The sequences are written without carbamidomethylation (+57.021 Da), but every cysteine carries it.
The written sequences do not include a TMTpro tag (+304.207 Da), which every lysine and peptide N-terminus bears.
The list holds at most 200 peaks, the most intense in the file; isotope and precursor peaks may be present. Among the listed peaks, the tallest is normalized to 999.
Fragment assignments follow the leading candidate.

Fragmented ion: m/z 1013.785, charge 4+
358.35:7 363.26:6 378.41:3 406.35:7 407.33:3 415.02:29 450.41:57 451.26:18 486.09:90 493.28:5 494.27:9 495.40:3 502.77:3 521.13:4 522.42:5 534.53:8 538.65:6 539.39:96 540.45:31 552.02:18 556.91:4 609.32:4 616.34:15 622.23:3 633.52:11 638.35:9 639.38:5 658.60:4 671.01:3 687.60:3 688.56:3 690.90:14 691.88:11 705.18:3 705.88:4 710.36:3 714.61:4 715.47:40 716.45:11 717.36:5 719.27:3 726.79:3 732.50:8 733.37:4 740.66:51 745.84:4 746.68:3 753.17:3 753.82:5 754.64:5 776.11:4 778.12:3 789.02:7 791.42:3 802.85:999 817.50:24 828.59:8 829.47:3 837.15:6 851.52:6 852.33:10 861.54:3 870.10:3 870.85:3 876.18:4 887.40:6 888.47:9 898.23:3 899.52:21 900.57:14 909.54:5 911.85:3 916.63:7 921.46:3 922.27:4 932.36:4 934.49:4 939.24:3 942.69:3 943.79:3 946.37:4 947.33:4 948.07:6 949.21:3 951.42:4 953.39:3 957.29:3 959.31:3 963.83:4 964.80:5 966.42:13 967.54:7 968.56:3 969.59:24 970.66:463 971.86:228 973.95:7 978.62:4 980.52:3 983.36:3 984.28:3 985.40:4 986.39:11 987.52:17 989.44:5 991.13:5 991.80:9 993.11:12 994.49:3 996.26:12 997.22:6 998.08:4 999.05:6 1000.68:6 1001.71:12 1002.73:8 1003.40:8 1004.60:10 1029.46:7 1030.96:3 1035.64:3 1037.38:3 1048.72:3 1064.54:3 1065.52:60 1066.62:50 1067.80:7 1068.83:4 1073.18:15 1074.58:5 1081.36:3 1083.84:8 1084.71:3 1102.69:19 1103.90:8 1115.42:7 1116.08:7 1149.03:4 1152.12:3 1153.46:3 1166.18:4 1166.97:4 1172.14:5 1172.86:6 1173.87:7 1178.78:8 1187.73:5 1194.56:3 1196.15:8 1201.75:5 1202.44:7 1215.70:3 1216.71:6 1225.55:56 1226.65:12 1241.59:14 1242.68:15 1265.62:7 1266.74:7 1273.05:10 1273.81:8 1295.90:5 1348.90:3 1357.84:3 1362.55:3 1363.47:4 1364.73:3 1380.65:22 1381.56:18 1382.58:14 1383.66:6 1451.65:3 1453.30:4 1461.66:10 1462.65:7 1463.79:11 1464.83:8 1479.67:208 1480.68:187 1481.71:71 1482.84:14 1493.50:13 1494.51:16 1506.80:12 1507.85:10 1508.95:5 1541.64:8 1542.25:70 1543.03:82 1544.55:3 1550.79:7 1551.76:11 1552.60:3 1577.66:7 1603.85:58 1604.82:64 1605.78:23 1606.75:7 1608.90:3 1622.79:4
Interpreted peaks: 415.02 = b5 2+, 486.09 = b7 2+, 539.39 = y5, 540.45 = y5 M+1, 715.47 = b4, 716.45 = b4 M+1, 802.85 = y15 2+, 970.66 = b7, 1542.25 = y29 2+, 1603.85 = y15
Possible peptides:
* TPLVLAAPPPDSPPAEDVYDVPPPAPDLYDVPPGLR 0.90
Molecular formula: C182[13C]7H288N40[15N]2O56 | Theoretical neutral mass: 4051.1155 Da | Matched intensity: 45% | Bonds covered: 5 of 35 | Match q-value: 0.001 | Protein: Breast cancer anti-estrogen resistance protein 1 (BCAR1, P56945) | Species: Homo sapiens | Order not fixed by the main ion series: T1-V4, P8-V21, P22-V31, P32-R36

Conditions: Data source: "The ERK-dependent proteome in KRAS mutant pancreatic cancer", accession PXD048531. Sample species: Homo sapiens. Sample details: material: cultured cells; health: pancreatic ductal adenocarcinoma (KRAS mutant); extract: total peptides (global proteome); multiplexed conditions: SCH772984 1 uM vs vehicle (DMSO), 1 h and 24 h; fraction: 15. The protease here was trypsin. Instrument: Orbitrap Fusion Lumos, CID. Low-resolution MS/MS; allow 0.5 m/z on fragment masses.